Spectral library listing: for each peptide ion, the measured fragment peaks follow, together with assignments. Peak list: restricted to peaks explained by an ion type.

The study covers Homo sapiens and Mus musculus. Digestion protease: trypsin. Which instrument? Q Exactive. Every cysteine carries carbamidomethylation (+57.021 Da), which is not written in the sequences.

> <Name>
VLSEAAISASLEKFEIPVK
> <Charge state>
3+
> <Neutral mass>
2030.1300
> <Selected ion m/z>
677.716
| 质荷比 | 相对强度 | 归属 |
| :-: | :-: | :-: |
| 185.164 | 999 | a2 |
| 343.232 | 603 | y3 |
| 288.117 | 410 | SEA internal |
| 120.080 | 368 | Imm-F |
| 213.158 | 306 | b2 |
| 147.112 | 279 | y1 |
| 359.153 | 270 | SEAA internal |
| 217.080 | 270 | SE internal |
| 201.122 | 265 | LS internal |
| 129.102 | 254 | y1-18 |
| 173.127 | 222 | LS-28 internal |
| 1347.748 | 195 | y12 |
| 215.138 | 195 | LE-28 internal |
| 197.127 | 170 | PV internal |
| 456.316 | 159 | y4 |
| 1189.664 | 131 | y10 |
| 674.377 | 130 | y12^2+ |
| 130.086 | 125 | y1-17 |
| 169.132 | 119 | PV-28 internal |
| 189.086 | 109 | SE-28 internal |
| 989.559 | 105 | y8 |
| 909.997 | 103 | y17^2+ |
| 310.210 | 103 | IPV internal |
| 183.112 | 93 | LS-18 internal |
| 730.915 | 92 | y13^2+ |
| 732.427 | 89 | y6 |
| 860.529 | 88 | y7 |
| 766.443 | 84 | y14^2+ |
| 246.179 | 81 | y2 |
| 518.296 | 81 | LEKF internal |
| 243.132 | 77 | LE internal |
| 270.107 | 77 | SEA-18 internal |
| 312.153 | 69 | LSE-18 internal |
| 1260.715 | 69 | y11 |
| 330.165 | 61 | LSE internal |
| 199.070 | 47 | SE-18 internal |
Match confidence: 99%

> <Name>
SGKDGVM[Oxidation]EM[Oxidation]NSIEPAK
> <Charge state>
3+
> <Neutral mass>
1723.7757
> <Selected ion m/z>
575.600
| 质荷比 | 相对强度 | 归属 |
| :-: | :-: | :-: |
| 129.102 | 999 | y1-18 |
| 315.203 | 958 | y3 |
| 102.055 | 354 | Imm-E |
| 147.113 | 266 | y1 |
| 758.402 | 237 | y7 |
| 544.271 | 237 | b6 |
| 644.358 | 225 | y6 |
| 169.097 | 222 | PA internal |
| 444.246 | 219 | y4 |
| 426.233 | 152 | y4-18 |
| 130.086 | 96 | y1-17 |
| 557.329 | 89 | y5 |
| 218.151 | 83 | y2 |
| 141.102 | 74 | PA-28 internal |
| 315.168 | 70 | NSI internal |
| 627.307 | 68 | b7-64 |
| 820.340 | 57 | b8 |
| 410.674 | 53 | b8^2+ |
Match confidence: 99%

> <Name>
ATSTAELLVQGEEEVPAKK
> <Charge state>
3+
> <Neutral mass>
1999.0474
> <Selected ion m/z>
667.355
| 质荷比 | 相对强度 | 归属 |
| :-: | :-: | :-: |
| 443.294 | 999 | y4 |
| 129.102 | 432 | y1-18 |
| 173.091 | 399 | b2 |
| 145.096 | 353 | a2 |
| 986.513 | 348 | y9 |
| 1097.542 | 250 | y10-17 |
| 155.080 | 244 | b2-18 |
| 1114.564 | 181 | y10 |
| 542.367 | 180 | y5 |
| 242.113 | 153 | b3-18 |
| 1213.634 | 104 | y11 |
| 147.111 | 103 | y1 |
| 607.323 | 85 | y11^2+ |
| 275.206 | 83 | y2 |
| 800.441 | 83 | y7 |
| 671.406 | 65 | y6 |
| 656.319 | 64 | b7-18 |
Match confidence: 99%

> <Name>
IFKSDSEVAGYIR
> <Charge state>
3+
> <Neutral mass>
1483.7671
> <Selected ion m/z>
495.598
| 质荷比 | 相对强度 | 归属 |
| :-: | :-: | :-: |
| 579.326 | 999 | y5 |
| 508.289 | 853 | y4 |
| 136.076 | 711 | Imm-Y |
| 120.081 | 593 | Imm-F |
| 175.119 | 537 | y1 |
| 807.380 | 267 | b7 |
| 102.055 | 218 | Imm-E |
| 678.385 | 183 | y6 |
| 288.203 | 129 | y2 |
| 292.129 | 120 | AGY internal |
| 451.266 | 107 | y3 |
| 233.164 | 67 | a2 |
| 271.177 | 67 | y2-17 |
Match confidence: 99%